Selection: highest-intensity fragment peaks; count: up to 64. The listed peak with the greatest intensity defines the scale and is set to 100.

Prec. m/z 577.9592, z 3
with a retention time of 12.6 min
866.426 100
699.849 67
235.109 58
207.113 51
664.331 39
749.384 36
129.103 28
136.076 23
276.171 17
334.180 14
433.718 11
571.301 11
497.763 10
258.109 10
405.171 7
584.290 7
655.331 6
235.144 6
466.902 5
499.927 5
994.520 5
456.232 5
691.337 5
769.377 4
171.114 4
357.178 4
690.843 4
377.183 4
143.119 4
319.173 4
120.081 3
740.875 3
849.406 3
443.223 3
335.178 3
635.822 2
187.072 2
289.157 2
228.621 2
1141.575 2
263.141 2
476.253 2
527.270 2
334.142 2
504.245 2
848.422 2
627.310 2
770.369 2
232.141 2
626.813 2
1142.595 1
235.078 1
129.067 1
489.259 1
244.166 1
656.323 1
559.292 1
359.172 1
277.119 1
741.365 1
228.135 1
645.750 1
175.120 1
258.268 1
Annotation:
- Imm-F, 120.081
- internal AG, 129.067
- Imm-Y, 136.076
- internal VA-CO, 143.119
- internal VA, 171.114
- y1, 175.120
- internal GE, 187.072
- a2, 207.113
- internal VAG, 228.135
- y4²⁺, 228.621
- y2, 232.141
- b2, 235.109
- internal YV-CO, 235.144
- internal AGE, 258.109
- internal YV, 263.141
- internal FK, 276.171
- internal EF, 277.119
- y3, 319.173
- internal GEF, 334.142
- b3, 334.180
- internal VAGE, 357.178
- b8²⁺, 433.718
- y4, 456.232
- y14³⁺, 466.902
- y10-NH3²⁺, 489.259
- y10²⁺, 497.763
- y15³⁺, 499.927
- y5, 527.270
- y11²⁺, 571.301
- y6, 584.290
- y12-H2O²⁺, 626.813
- y12-NH3²⁺, 627.310
- y12²⁺, 635.822
- y7, 655.331
- y13²⁺, 664.331
- y14-H2O²⁺, 690.843
- y14-NH3²⁺, 691.337
- y14²⁺, 699.849
- y15-NH3²⁺, 740.875
- y15²⁺, 749.384
- y8, 769.377
- b16-H2O²⁺, 770.369
- b8-H2O, 848.422
- b8-NH3, 849.406
- y10, 994.520
- y11, 1141.575
Suggested sequence: AYVAGEFKPNAGAHSGR
Estimated confidence: near certain
Calculated mass: 1730.8489 Da
Matched intensity: 74%
Backbone bonds with an ion: 15 of 16
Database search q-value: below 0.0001
From protein: Sulfite reductase, dissimilatory-type subunit alpha (dsvA, P45574)
Species: Nitratidesulfovibrio vulgaris

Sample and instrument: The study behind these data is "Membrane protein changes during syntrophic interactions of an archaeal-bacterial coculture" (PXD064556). Species listed for the study: Nitratidesulfovibrio vulgaris str. Hildenborough and Methanococcus maripaludis S2. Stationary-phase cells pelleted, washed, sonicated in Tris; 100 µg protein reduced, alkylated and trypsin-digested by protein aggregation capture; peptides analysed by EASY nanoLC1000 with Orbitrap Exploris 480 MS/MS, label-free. Sample conditions: material: whole cells; medium: CCMA medium, anaerobic, 37 °C; time: stationary phase. The proteins underwent trypsin digestion. Instrument = Orbitrap Exploris 480; fragmentation = HCD.